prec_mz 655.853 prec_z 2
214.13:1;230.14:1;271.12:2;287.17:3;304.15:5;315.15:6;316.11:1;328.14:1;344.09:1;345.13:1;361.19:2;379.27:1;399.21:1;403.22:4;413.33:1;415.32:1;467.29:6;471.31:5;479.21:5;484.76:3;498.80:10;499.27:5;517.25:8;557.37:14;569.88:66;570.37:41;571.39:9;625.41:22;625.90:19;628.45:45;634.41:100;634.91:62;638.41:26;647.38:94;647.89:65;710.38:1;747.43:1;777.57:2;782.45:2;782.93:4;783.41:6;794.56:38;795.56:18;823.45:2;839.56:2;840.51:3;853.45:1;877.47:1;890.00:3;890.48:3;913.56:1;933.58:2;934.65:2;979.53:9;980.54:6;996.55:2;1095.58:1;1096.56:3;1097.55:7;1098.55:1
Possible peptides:
#1 (+43.01)-EGMRPLLRPAQ (prob. 0.75)
Measured neutral mass: 1309.691 Da
Assignments:
  569.88 y10(2+)
  794.56 y7
  795.56 y7 M+1
  498.80 b8(2+)
  979.53 b8-NH3
  517.25 b4
  315.15 y3
  980.54 b8-NH3 M+1
  499.27 b4-H2O
  471.31 y4
  840.51 b7

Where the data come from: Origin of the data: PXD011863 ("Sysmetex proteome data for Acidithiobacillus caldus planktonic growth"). The sample was sourced from Acidithiobacillus caldus. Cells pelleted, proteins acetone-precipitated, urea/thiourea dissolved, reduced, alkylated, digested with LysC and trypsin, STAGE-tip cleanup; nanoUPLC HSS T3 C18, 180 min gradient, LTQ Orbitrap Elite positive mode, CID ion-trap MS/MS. The sample: material: planktonic cells. The digestion used trypsin. The peptides were measured on LTQ Orbitrap Elite. The fragment scans are low resolution (about ±0.5 m/z).